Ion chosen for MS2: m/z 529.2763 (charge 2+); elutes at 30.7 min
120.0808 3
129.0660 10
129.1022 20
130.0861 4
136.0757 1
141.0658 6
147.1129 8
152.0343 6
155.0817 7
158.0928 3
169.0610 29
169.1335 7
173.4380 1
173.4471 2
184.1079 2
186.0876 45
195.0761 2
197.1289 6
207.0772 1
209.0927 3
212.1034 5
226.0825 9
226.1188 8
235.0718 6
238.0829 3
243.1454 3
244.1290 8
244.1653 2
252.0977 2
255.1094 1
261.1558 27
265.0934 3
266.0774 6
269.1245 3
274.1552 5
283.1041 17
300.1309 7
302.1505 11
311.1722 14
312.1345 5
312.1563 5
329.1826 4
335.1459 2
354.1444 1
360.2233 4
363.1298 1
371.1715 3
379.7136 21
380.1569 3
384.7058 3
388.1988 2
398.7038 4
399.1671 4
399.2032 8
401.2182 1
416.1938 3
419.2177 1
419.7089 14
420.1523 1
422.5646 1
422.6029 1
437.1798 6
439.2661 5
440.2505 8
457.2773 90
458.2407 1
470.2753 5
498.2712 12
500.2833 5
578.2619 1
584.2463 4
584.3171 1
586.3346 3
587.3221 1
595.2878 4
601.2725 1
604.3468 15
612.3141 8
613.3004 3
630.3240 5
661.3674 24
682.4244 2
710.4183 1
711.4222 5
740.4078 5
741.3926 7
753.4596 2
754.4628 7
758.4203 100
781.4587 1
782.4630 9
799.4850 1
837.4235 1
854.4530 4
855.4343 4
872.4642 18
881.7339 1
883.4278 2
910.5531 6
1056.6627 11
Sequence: GQNPGFPVNK
Match confidence: 99%
Monoisotopic mass: 1056.5352 Da
Precursor error: +2.6 ppm
Matched intensity: 73%
Cleavages seen: 8 of 9
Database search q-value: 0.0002
Species: Homo sapiens
Measured neutral mass: 1056.538 Da
Fragment matches:
120.0808 Imm-F
129.1022 y1-H2O
130.0861 y1-NH3
147.1129 y1
155.0817 PG internal
158.0928 a2
169.0610 b2-NH3
169.1335 PV-CO internal
184.1079 NP-CO internal
186.0876 b2
197.1289 PV internal
212.1034 NP internal
243.1454 y2-H2O
244.1290 y2-NH3
261.1558 y2
269.1245 NPG internal
283.1041 b3-NH3
300.1309 b3
302.1505 PGF internal
311.1722 PVN internal
360.2233 y3
379.7136 y7++
380.1569 b4-NH3
399.2032 PGFP internal
401.2182 GFPV internal
416.1938 NPGF internal
437.1798 b5-NH3
439.2661 y4-H2O
440.2505 y4-NH3
457.2773 y4
458.2407 FPVN internal
498.2712 PGFPV internal
584.2463 b6-NH3
587.3221 y5-NH3
601.2725 b6
604.3468 y5
612.3141 PGFPVN internal
661.3674 y6
741.3926 y7-NH3
758.4203 y7
855.4343 y8-NH3
872.4642 y8

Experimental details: Taxon: Homo sapiens. The workflow contained no protease digestion step. Note that the instrument was Orbitrap Fusion.